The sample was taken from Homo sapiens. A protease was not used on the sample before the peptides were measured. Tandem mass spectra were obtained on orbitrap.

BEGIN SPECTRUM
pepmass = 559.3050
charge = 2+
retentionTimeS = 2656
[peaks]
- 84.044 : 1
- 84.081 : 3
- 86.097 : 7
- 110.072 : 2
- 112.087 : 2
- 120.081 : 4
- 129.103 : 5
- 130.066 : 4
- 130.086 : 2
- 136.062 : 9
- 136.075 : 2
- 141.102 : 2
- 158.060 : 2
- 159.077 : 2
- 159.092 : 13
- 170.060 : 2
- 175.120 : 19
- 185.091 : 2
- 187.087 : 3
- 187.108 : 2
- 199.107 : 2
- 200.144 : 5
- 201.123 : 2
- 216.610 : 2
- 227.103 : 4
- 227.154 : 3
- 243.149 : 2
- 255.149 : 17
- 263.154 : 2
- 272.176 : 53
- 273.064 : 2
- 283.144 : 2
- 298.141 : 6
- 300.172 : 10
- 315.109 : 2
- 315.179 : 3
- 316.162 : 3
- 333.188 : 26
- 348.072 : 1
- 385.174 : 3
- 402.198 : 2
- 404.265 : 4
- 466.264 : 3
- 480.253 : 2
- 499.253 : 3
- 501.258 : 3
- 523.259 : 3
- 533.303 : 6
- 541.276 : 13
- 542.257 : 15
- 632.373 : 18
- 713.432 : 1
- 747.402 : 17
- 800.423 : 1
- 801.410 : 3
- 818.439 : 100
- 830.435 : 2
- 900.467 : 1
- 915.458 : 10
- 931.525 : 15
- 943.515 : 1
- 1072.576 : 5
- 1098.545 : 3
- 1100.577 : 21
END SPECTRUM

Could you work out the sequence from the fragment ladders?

The precursor m/z of 559.3050 at charge 2+ translates to a neutral mass of 1116.595 Da.

y series, C-terminal end first, starting from the mass of water plus a proton (19.018):
y1 175.120: +156.102 = R
y3 404.265: +229.145 = possibly K + T (order not shown)
y4 533.303: +129.038 = E
y5 632.373: +99.070 = V
y6 747.402: +115.029 = D
y7 818.439: +71.037 = A
y8 931.525: +113.086 = L/I
Intact peptide (MH+) less the final y ion: 186.08 = W

Putting the steps together: WLADVE<gap 229.145>R. This is not a full sequence. Mass does not tell L from I, so L stands for either.

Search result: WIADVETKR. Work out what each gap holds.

229.145: TK, 229.143 by calculation
Whole peptide: calculated 1116.593 Da, measured 1116.595.

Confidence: very strong
Peak labels: 84.044 [Imm-E-H2O], 84.081 [Imm-K-NH3], 86.097 [Imm-L/I], 112.087 [Imm-R-NH3], 159.092 [Imm-W], 175.120 [y1], 272.176 [a2], 300.172 [b2], 404.265 [y3], 466.264 [y8^2+], 533.303 [y4], 632.373 [y5], 747.402 [y6], 800.423 [y7-H2O], 801.410 [y7-NH3], 818.439 [y7], 931.525 [y8]